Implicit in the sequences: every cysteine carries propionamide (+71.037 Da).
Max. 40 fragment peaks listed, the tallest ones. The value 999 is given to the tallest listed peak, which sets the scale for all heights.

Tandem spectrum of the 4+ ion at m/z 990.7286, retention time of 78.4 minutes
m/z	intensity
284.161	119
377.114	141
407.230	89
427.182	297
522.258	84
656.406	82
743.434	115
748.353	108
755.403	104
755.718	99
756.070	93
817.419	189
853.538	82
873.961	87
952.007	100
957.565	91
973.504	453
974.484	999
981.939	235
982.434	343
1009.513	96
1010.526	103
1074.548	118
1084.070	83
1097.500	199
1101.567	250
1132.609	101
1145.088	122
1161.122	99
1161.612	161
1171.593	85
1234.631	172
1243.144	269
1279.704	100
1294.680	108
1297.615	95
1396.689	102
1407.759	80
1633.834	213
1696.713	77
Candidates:
1) CSDAAGYPHATHDLEGPPLDAYSIQGQHTISPLDLAK [high]
Mods: only the fixed ones; Formula: C173H263N47O58S; Calculated mass: 3958.8796 Da; Intensity explained: 22%; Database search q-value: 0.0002; Protein: Poly(rC)-binding protein 1 (PCBP1, Q15365); Location: 201-237; Measured neutral mass: 3958.885 Da; Residues whose order the peaks leave open: C1-D3, A5-Y7, P8-L14, P18-I24, G26-H28, T29-I30, P32-K37
Annotation: 377.114 is b3 | 656.406 is y6 | 743.434 is y7 | 755.403 is y21(3+) | 817.419 is y23(3+) | 957.565 is y9 | 1074.548 is y30(3+) | 1084.070 is y20(2+) | 1132.609 is y21(2+) | 1161.122 is y22(2+) | 1171.593 is y33(3+) | 1279.704 is y12 | 1407.759 is y13 | 1696.713 is b16

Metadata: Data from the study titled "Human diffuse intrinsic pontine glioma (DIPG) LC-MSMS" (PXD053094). The sample comes from Homo sapiens. Recorded for this sample: material: anti-Flag immunoprecipitate from whole-cell lysate; extract: Flag affinity pull-down, SDS-PAGE gel bands. Digested with trypsin. Instrument: Q Exactive HF, HCD.